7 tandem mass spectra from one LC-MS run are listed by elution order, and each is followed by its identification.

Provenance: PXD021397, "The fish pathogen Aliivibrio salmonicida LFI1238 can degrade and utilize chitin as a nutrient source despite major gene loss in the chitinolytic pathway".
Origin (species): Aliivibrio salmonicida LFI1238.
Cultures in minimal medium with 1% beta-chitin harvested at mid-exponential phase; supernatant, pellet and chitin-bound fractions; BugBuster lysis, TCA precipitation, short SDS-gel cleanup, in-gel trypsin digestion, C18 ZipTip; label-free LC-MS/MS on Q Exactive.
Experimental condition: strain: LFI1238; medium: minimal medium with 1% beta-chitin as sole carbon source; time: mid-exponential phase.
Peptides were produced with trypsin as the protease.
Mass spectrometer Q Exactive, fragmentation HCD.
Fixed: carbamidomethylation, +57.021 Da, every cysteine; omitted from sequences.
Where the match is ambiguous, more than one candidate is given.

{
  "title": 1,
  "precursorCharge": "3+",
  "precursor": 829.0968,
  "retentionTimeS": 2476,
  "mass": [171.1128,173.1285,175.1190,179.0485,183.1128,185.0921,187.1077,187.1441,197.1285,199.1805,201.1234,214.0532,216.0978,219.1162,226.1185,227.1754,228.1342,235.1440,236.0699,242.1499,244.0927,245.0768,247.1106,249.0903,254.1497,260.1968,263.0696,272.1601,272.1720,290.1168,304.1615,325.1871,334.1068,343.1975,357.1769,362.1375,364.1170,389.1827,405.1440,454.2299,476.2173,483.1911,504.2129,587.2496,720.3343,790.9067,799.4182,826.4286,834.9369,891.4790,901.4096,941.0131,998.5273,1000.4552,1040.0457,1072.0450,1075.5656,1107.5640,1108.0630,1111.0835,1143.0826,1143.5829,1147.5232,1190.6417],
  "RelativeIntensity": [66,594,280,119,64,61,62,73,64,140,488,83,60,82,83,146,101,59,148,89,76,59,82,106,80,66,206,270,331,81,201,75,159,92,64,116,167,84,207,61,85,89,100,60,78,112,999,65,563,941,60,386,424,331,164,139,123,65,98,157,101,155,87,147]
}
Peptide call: TVAAM(ox)DVLAPGIGEIIGGSQREER - 90%
Mods: oxidation on M5
Formula: C104H177N31O37S
Precursor mass error: +1.7 ppm
Matched intensity: 77%
Fragment annotation: 175.1190: y1; 304.1615: y2; 799.4182: y15^2; 834.9369: y16^2; 891.4790: y17^2; 941.0131: y18^2; 998.5273: y19^2; 1072.0450: y20^2; 1107.5640: y21^2; 1143.0826: y22^2; 201.1234: b2; 272.1601: b3; 343.1975: b4; 901.4096: y8-NH3; 790.9067: y15-NH3^2; 826.4286: y16-NH3^2; 1040.0457: y20-CH4SO^2; 1075.5656: y21-CH4SO^2; 1111.0835: y22-CH4SO^2; 183.1128: b2-H2O; 254.1497: b3-H2O; 325.1871: b4-H2O; 587.2496: b6-H2O; 173.1285: a2; 171.1128: int(VA); 199.1805: int(II-CO); 216.0978: int(SQ); 226.1185: int(APG); 227.1754: int(II); 228.1342: int(GIG); 242.1499: int(VAA); 263.0696: int(M(ox)D); 290.1168: int(AAM(ox)); 334.1068: int(AM(ox)D); 357.1769: int(GIGE); 362.1375: int(M(ox)DV); 389.1827: int(VAAM(ox)); 405.1440: int(AAM(ox)D); 454.2299: int(PGIGE); 1108.0630: y21^2 M+1; 1143.5829: y22^2 M+1

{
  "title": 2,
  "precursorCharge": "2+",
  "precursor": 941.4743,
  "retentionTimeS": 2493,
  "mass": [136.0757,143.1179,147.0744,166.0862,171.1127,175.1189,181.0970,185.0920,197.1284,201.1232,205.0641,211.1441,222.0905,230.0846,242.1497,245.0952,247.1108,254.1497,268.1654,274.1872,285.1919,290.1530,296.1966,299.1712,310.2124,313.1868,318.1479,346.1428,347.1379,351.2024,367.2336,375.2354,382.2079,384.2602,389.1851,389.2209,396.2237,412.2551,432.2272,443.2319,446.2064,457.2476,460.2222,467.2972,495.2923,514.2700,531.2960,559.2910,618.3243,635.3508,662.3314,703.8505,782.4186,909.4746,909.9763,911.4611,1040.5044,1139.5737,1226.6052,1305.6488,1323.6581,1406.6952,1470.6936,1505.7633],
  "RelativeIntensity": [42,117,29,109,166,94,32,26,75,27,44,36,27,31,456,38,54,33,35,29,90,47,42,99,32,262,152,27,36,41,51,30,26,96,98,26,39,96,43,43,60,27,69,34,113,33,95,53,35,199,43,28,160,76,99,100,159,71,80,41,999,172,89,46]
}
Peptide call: GIAAVM(ox)PSVEEFPYTVR - 99%
Mods: oxidation on M6
Formula: C85H132N20O26S
Precursor mass error: -0.1 ppm
Matched intensity: 78%
Fragment annotation: 175.1189: y1; 274.1872: y2; 375.2354: y3; 635.3508: y5; 782.4186: y6; 911.4611: y7; 1040.5044: y8; 1139.5737: y9; 1226.6052: y10; 1323.6581: y11; 662.3314: y11^2; 1470.6936: y12; 171.1127: b2; 242.1497: b3; 313.1868: b4; 412.2551: b5; 559.2910: b6; 618.3243: y5-NH3; 1305.6488: y11-H2O; 1406.6952: y12-CH4SO; 1505.7633: y13-CH4SO; 495.2923: b6-CH4SO; 143.1179: a2; 285.1919: a4; 384.2602: a5; 531.2960: a6; 909.4746: prec-CH4SO^2; 185.0920: int(PS); 201.1232: int(TV); 245.0952: int(M(ox)P); 247.1108: int(VM(ox)); 318.1479: int(AVM(ox)); 389.1851: int(AAVM(ox)); 136.0757: imm Y; 909.9763: prec-CH4SO^2 M+1

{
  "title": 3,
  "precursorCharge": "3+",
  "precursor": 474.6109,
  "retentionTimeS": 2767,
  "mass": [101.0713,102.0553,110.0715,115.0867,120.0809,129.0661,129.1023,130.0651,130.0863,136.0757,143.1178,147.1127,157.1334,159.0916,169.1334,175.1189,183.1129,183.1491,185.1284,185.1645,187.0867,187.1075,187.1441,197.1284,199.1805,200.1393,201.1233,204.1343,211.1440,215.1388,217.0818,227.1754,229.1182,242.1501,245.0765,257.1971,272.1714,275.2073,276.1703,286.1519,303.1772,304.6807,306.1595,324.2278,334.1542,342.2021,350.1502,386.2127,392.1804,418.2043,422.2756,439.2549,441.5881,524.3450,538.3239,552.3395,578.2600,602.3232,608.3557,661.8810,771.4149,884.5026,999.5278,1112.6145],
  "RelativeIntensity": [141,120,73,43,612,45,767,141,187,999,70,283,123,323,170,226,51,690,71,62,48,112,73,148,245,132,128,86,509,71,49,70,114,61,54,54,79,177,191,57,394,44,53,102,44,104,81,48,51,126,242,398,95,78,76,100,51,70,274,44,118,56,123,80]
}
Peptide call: VPLIDIYWFKK - 99%
Mods: none
Formula: C73H108N14O15
Precursor mass error: -0.7 ppm
Matched intensity: 54%
Fragment annotation: 147.1127: y1; 275.2073: y2; 422.2756: y3; 608.3557: y4; 304.6807: y4^2; 771.4149: y5; 386.2127: y5^2; 884.5026: y6; 999.5278: y7; 1112.6145: y8; 661.8810: y10^2; 441.5881: y10^3; 197.1284: b2; 538.3239: b5; 129.1023: y1-H2O; 130.0863: y1-NH3; 257.1971: y2-H2O; 169.1334: a2; 324.2278: int(PLI); 342.2021: int(LID); 392.1804: int(DIY); 439.2549: int(PLID); 552.3395: int(PLIDI); 578.2600: int(DIYW); 120.0809: imm F; 136.0757: imm Y; 159.0916: imm W

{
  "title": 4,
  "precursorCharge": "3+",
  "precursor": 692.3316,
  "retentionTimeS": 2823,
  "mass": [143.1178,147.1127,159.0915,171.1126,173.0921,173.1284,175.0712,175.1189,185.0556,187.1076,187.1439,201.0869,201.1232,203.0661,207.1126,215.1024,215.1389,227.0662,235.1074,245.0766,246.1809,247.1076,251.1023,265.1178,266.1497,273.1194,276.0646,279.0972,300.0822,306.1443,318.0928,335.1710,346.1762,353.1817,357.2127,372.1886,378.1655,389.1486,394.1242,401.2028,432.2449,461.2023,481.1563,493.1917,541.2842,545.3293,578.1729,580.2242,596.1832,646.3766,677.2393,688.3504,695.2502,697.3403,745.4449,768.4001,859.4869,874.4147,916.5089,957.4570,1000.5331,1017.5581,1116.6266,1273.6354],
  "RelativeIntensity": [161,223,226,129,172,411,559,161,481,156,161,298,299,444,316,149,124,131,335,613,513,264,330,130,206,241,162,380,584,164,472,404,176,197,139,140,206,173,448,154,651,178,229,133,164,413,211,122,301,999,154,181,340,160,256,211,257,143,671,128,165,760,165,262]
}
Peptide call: DSDYDVYTVTGNVTLGEVK - 99%
Mods: none
Formula: C90H139N21O35
Precursor mass error: -0.6 ppm
Matched intensity: 71%
Fragment annotation: 147.1127: y1; 246.1809: y2; 432.2449: y4; 545.3293: y5; 646.3766: y6; 745.4449: y7; 859.4869: y8; 916.5089: y9; 1017.5581: y10; 1116.6266: y11; 203.0661: b2; 318.0928: b3; 481.1563: b4; 596.1832: b5; 695.2502: b6; 357.2127: y3-H2O; 1000.5331: y10-NH3; 185.0556: b2-H2O; 300.0822: b3-H2O; 578.1729: b5-H2O; 677.2393: b6-H2O; 175.0712: a2; 143.1178: int(LG-CO); 171.1126: int(LG); 173.1284: int(TV-CO); 187.1076: int(DV-CO); 187.1439: int(TL-CO); 201.1232: int(TV); 215.1024: int(DV); 215.1389: int(TL); 247.1076: int(YT-H2O); 251.1023: int(DY-CO); 265.1178: int(YT); 273.1194: int(TGN); 279.0972: int(DY); 372.1886: int(VTGN); 378.1655: int(YDV); 394.1242: int(DYD); 401.2028: int(TLGE); 493.1917: int(DYDV)

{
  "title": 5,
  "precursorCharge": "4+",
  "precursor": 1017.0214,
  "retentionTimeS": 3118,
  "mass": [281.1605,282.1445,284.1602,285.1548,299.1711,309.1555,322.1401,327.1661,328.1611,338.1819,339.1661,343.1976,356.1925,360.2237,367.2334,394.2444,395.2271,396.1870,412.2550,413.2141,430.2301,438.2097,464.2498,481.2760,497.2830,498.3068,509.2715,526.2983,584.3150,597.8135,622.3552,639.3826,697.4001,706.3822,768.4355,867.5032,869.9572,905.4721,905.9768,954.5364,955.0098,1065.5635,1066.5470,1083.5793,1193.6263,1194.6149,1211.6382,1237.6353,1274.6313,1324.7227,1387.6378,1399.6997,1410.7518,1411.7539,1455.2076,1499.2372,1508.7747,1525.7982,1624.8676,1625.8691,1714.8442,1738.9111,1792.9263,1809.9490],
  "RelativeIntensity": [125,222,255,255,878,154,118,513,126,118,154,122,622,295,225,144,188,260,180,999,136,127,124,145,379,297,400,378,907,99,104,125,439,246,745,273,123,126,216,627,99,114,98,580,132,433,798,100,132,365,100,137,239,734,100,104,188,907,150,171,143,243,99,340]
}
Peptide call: NIQGIISTLQAQSEKANDNMVANVNSIQESVALSHNVK - 99%
Mods: none
Formula: C170H286N52O61S
Precursor mass error: -0.8 ppm
Matched intensity: 84%
Fragment annotation: 360.2237: y3; 497.2830: y4; 584.3150: y5; 697.4001: y6; 768.4355: y7; 867.5032: y8; 954.5364: y9; 1083.5793: y10; 1211.6382: y11; 1324.7227: y12; 1411.7539: y13; 706.3822: y13^2; 1525.7982: y14; 509.2715: y14^3; 1624.8676: y15; 1738.9111: y16; 869.9572: y16^2; 1809.9490: y17; 905.4721: y17^2; 955.0098: y18^2; 1399.6997: y26^2; 1499.2372: y28^2; 356.1925: b3; 413.2141: b4; 526.2983: b5; 639.3826: b6; 343.1976: y3-NH3; 1065.5635: y10-H2O; 1066.5470: y10-NH3; 1193.6263: y11-H2O; 1194.6149: y11-NH3; 597.8135: y11-NH3^2; 1508.7747: y14-NH3; 1792.9263: y17-NH3; 1455.2076: y27-NH3^2; 338.1819: b3-H2O; 339.1661: b3-NH3; 396.1870: b4-NH3; 622.3552: b6-NH3; 498.3068: a5; 285.1548: int(VAN); 299.1711: int(IQG); 328.1611: int(QAQ); 412.2550: int(IQGI); 430.2301: int(STLQ); 438.2097: int(SHNV); 905.9768: y17^2 M+1; 1625.8691: y15 M+1

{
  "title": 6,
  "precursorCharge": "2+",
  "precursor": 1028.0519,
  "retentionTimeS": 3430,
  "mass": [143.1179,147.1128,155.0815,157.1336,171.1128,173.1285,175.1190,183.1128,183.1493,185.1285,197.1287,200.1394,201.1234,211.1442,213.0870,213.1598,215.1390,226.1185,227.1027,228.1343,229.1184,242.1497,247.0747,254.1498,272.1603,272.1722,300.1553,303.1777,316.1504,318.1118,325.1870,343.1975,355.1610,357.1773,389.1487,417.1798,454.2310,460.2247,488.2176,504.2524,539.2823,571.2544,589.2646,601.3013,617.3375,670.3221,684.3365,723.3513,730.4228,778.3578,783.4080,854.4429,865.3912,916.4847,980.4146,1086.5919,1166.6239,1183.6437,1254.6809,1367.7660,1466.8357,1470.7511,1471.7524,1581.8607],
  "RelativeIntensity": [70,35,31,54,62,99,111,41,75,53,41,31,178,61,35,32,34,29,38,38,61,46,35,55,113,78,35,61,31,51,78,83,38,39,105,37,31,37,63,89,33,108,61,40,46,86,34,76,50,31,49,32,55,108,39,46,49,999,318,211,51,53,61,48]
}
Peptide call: TVAAMDVLAPGIGEIIGGSQR - 99%
Mods: none
Formula: C88H151N25O29S
Precursor mass error: +3.0 ppm
Matched intensity: 78%
Fragment annotation: 175.1190: y1; 303.1777: y2; 504.2524: y5; 617.3375: y6; 730.4228: y7; 916.4847: y9; 1086.5919: y11; 1183.6437: y12; 1254.6809: y13; 1367.7660: y14; 1466.8357: y15; 1581.8607: y16; 201.1234: b2; 272.1603: b3; 343.1975: b4; 589.2646: b6; 1166.6239: y12-NH3; 183.1128: b2-H2O; 254.1498: b3-H2O; 325.1870: b4-H2O; 571.2544: b6-H2O; 670.3221: b7-H2O; 783.4080: b8-H2O; 854.4429: b9-H2O; 173.1285: a2; 143.1179: int(VA-CO); 155.0815: int(PG); 157.1336: int(LA-CO); 171.1128: int(VA); 185.1285: int(LA); 213.1598: int(VL); 226.1185: int(APG); 228.1343: int(GIG); 242.1497: int(VAA); 247.0747: int(MD); 300.1553: int(IGE); 318.1118: int(AMD); 357.1773: int(GIGE); 389.1487: int(AAMD); 417.1798: int(AMDV); 454.2310: int(PGIGE)

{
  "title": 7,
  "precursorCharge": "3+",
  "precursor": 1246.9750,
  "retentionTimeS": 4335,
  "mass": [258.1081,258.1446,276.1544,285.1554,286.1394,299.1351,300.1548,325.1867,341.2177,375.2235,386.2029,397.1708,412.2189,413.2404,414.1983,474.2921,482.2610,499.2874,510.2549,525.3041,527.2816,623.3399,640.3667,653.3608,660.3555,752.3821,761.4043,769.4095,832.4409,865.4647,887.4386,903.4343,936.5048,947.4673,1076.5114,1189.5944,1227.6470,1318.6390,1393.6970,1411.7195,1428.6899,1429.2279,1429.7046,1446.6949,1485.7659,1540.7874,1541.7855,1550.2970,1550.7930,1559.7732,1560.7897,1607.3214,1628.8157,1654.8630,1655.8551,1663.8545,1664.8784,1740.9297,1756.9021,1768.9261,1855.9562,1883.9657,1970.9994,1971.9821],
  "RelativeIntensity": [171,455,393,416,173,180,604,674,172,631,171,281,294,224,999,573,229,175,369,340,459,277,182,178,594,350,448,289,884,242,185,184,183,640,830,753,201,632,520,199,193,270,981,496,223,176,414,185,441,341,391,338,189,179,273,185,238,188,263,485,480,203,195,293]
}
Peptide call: NIGEILELAGCDRLTISPNLLQELEDATGEVVEK - 99%
Mods: only the fixed ones
Formula: C160H268N42O58S
Precursor mass error: -0.0 ppm
Matched intensity: 79%
Fragment annotation: 276.1544: y2; 375.2235: y3; 474.2921: y4; 660.3555: y6; 761.4043: y7; 832.4409: y8; 947.4673: y9; 1076.5114: y10; 1189.5944: y11; 1318.6390: y12; 1446.6949: y13; 1559.7732: y14; 1883.9657: y17; 1970.9994: y18; 1227.6470: y22^2; 1393.6970: y25^2; 1429.2279: y26^2; 1485.7659: y27^2; 285.1554: b3; 414.1983: b4; 527.2816: b5; 640.3667: b6; 769.4095: b7; 1655.8551: b15; 1768.9261: b16; 1855.9562: b17; 258.1446: y2-H2O; 1428.6899: y13-H2O; 1654.8630: y15-H2O; 397.1708: b4-NH3; 510.2549: b5-NH3; 623.3399: b6-NH3; 752.3821: b7-NH3; 865.4647: b8-NH3; 936.5048: b9-NH3; 386.2029: a4; 499.2874: a5; 1740.9297: a16; 258.1081: int(QE); 286.1394: int(GEV); 299.1351: int(SPN); 300.1548: int(IGE); 325.1867: int(PNL); 341.2177: int(NLL); 412.2189: int(ISPN); 413.2404: int(IGEI); 1560.7897: y14 M+1